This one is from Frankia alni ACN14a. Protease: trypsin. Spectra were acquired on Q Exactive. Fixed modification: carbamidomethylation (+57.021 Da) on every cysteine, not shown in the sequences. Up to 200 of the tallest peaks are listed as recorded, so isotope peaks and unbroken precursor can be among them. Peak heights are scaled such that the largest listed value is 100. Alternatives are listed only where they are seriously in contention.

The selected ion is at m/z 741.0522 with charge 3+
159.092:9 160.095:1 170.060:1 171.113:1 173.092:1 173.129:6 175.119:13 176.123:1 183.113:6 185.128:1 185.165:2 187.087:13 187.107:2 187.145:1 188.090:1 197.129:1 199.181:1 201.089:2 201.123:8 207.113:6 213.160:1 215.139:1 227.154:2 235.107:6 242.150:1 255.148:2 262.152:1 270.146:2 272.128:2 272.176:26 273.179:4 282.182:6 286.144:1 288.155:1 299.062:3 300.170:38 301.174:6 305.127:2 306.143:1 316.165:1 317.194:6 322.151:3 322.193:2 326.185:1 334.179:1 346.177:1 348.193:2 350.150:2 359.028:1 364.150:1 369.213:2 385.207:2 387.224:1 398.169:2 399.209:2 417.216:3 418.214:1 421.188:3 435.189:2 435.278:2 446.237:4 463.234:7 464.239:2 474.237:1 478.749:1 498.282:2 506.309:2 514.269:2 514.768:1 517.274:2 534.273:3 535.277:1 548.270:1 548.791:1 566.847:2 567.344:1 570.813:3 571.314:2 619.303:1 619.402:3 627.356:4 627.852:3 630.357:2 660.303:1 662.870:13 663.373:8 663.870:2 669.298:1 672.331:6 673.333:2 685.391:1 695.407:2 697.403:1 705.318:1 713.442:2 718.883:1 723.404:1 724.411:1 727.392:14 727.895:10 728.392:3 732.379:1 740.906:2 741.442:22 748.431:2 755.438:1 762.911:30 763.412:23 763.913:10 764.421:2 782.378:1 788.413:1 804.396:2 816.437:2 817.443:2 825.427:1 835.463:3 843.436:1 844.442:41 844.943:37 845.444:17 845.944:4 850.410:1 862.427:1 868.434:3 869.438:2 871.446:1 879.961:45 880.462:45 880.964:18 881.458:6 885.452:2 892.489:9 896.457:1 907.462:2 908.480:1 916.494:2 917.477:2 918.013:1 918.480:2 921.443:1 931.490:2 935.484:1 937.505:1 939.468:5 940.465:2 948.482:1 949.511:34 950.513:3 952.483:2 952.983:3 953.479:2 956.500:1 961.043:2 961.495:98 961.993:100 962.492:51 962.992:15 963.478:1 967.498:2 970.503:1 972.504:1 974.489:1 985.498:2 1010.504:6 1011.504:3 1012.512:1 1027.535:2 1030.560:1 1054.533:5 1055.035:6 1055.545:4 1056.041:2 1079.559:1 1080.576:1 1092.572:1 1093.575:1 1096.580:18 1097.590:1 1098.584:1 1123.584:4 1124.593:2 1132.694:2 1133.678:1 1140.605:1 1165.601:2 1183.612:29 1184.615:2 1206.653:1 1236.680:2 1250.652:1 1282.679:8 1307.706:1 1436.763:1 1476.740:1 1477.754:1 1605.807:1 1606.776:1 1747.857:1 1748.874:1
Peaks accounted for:
immonium W: 159.092
immonium W isotope: 160.095
internal AE-CO: 173.092
y1: 175.119
y1 isotope: 176.123
internal AL: 185.128
internal AE: 201.089
internal YA-CO: 207.113
internal YA: 235.107
a2: 272.176
a2 isotope: 273.179
b2: 300.170
b2 isotope: 301.174
internal AYA: 306.143
y3: 317.194
internal WY: 350.150
internal YAE: 364.150
internal AEAL: 385.207
internal YAY: 398.169
internal WYA: 421.188
internal AYAE: 435.189
y4: 446.237
b3: 463.234
b3 isotope: 464.239
y9²⁺: 478.749
y10²⁺: 514.269
y10²⁺ isotope: 514.768
b4: 534.273
b4 isotope: 535.277
y11²⁺: 570.813
y11²⁺ isotope: 571.314
y12²⁺: 627.356
y12²⁺ isotope: 627.852
y13²⁺: 662.870
y13²⁺ isotope: 663.373
y13²⁺ 2nd isotope: 663.870
y6: 672.331
y6 isotope: 673.333
y14-NH3²⁺: 718.883
y14²⁺: 727.392
y14²⁺ isotope: 727.895
y14²⁺ 2nd isotope: 728.392
y15²⁺: 762.911
y15²⁺ isotope: 763.412
y15²⁺ 2nd isotope: 763.913
y15²⁺ 3rd isotope: 764.421
y16²⁺: 844.442
y16²⁺ isotope: 844.943
y16²⁺ 2nd isotope: 845.444
y16²⁺ 3rd isotope: 845.944
y8-NH3: 868.434
y8-NH3 isotope: 869.438
y17-NH3²⁺: 871.446
y17²⁺: 879.961
y17²⁺ isotope: 880.462
y17²⁺ 2nd isotope: 880.964
y17²⁺ 3rd isotope: 881.458
y8: 885.452
y9-NH3: 939.468
y9-NH3 isotope: 940.465
y18-H2O²⁺: 952.483
y18-H2O²⁺ isotope: 952.983
y18-H2O²⁺ 2nd isotope: 953.479
y9: 956.500
y18²⁺: 961.495
y18²⁺ isotope: 961.993
y18²⁺ 2nd isotope: 962.492
y18²⁺ 3rd isotope: 962.992
y10-NH3: 1010.504
y10-NH3 isotope: 1011.504
y10-NH3 2nd isotope: 1012.512
y10: 1027.535
y19²⁺: 1054.533
y19²⁺ isotope: 1055.035
y19²⁺ 2nd isotope: 1055.545
y19²⁺ 3rd isotope: 1056.041
y11-NH3: 1123.584
y11-NH3 isotope: 1124.593
y11: 1140.605
y12-NH3: 1236.680
y13-NH3: 1307.706
y14-NH3: 1436.763
Top hit: LWYAYAEALLAAGRPEEAAR
Match confidence: secure
Monoisotopic mass: 2220.1328 Da
Precursor mass error: +0.9 ppm
Bond coverage: 16 of 19
Protein's organism: Frankia alni
Order not fixed by the main ion series: G13-R14, P15-E16
Likely interfering peptide: VTVSFGGSELAIFR, charge 2, m/z 741.90; its peaks: b2 201.123, b4 387.224, y4 506.309, y6 748.431, y7 835.463, y8 892.489, y9 949.511, y10 1096.580, y11 1183.612, y12 1282.679